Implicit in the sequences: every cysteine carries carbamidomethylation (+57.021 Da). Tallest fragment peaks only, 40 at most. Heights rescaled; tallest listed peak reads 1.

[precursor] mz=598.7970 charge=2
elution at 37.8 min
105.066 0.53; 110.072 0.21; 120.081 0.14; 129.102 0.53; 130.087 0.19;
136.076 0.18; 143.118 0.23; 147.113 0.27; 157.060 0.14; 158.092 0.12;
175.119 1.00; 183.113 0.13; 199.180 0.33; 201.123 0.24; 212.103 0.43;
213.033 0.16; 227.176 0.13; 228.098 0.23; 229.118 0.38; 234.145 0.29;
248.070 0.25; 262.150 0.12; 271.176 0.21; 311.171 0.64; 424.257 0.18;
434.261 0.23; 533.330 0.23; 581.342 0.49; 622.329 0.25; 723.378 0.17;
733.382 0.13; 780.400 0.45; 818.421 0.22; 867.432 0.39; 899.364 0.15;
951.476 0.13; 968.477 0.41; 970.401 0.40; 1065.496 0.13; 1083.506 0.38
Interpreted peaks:
  175.119 y1
  262.150 y2
  622.329 y5
  723.378 y6
  780.400 y7
  867.432 y8
  968.477 y9
  1083.506 y10
  229.118 b2
  158.092 y1-NH3
  1065.496 y10-H2O
  201.123 a2
  120.081 Imm-F
Suggested sequence: IDTSGTFNVSR
Estimated probability: 99%
Alternative assignments: none
Calculated mass: 1195.5833 Da; Share of listed intensity explained: 37%; Backbone bonds with an ion: 8 of 10; Species: Homo sapiens; Precursor neutral mass: 1195.579 Da; Order not shown by the fragments: F7-V9

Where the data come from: Sample origin: Homo sapiens. Recorded for this sample: material: liver tissue; method: LC-MS/MS, Q Exactive HF. Fragmentation = HCD.